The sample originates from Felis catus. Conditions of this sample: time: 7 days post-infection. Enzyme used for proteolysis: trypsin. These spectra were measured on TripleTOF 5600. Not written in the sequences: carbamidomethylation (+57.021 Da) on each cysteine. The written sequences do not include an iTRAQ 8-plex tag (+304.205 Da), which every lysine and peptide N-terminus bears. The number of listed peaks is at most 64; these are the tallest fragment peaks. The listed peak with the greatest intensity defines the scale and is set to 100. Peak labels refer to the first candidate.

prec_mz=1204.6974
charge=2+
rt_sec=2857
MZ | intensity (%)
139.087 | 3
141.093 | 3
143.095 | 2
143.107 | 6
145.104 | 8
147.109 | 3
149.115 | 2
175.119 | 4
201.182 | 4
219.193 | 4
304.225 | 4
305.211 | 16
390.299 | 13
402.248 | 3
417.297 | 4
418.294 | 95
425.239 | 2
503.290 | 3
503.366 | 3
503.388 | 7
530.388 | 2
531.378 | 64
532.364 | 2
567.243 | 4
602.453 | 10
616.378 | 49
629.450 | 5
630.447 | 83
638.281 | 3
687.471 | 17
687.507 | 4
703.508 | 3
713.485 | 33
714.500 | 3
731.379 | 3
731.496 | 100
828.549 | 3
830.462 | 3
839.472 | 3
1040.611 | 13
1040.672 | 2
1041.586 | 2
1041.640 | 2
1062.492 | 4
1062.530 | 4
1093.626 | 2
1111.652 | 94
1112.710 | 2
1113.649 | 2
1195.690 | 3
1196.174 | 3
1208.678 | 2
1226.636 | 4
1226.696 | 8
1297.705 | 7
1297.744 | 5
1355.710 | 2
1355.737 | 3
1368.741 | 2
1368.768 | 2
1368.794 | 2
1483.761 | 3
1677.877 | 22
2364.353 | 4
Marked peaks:
175.119,y1
305.211,tag ion
390.299,a1
402.248,y3
418.294,b1
425.239,int. PLVD
503.290,y4
503.388,a2
531.378,b2
567.243,int. PPQED
602.453,a3
616.378,y5
630.447,b3
638.281,int. PPQEDA
713.485,b4-H2O
731.496,b4
828.549,b5
830.462,y7
1040.611,y9
1093.626,y10-H2O
1111.652,y10
1195.690,p-H2O²⁺
1196.174,p-NH3²⁺
1208.678,y11-H2O
1226.696,y11
1297.744,b9
1355.710,y12
1368.768,b10
1483.761,y13
1677.877,y15
Candidate: ILVTPPQEDAPLVDITNIR (prob. 99%)
Molecular formula: C101[13C]7H182N27[15N]O33 | Monoisotopic mass: 2407.3629 Da | Mass error: +7.2 ppm | Cleavages seen: 15 of 18 | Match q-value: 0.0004 | Source protein: Transketolase (TKT, A0ABI7YVR3) | Location: 347-365 | Species: Felis catus | Neutral mass: 2407.380 Da